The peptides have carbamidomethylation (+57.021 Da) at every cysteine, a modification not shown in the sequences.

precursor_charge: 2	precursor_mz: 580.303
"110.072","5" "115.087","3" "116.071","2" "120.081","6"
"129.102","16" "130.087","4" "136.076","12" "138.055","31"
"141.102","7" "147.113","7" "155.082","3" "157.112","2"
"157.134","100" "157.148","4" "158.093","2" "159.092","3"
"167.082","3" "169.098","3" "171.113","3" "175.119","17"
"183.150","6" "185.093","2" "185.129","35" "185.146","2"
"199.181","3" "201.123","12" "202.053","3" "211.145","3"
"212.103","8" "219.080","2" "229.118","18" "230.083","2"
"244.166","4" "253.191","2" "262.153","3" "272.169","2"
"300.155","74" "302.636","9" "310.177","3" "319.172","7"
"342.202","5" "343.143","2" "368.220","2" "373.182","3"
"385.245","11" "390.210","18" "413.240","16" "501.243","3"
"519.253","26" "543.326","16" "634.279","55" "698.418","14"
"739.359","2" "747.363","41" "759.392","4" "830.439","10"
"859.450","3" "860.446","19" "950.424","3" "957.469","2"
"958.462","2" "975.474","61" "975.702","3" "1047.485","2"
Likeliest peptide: AIDLIDEAGSR
How sure: confident, 99%
Modifications: none; Molecular formula: C48H82N14O19; Monoisotopic mass: 1158.5881 Da; Explained intensity: 69%; Cleavages seen: 9 of 10
Identified fragments:
a2	157.134
b3	300.155
y9	975.474
y6	634.279
y7	747.363
b2	185.129
y5	519.253
y8	860.446
y4	390.210
int. ID	229.118
y1	175.119
b4	413.240
int. ID-CO	201.123
a4	385.245
y3	319.172
int. IDL	342.202
y2	262.153
y4-NH3	373.182
y5-H2O	501.243
y1-NH3	158.093
y9-H2O	957.469

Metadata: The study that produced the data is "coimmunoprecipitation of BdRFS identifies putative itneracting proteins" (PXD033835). The sample analysed here came from Brachypodium distachyon. Enzyme: trypsin. Instrument: Q Exactive HF, HCD.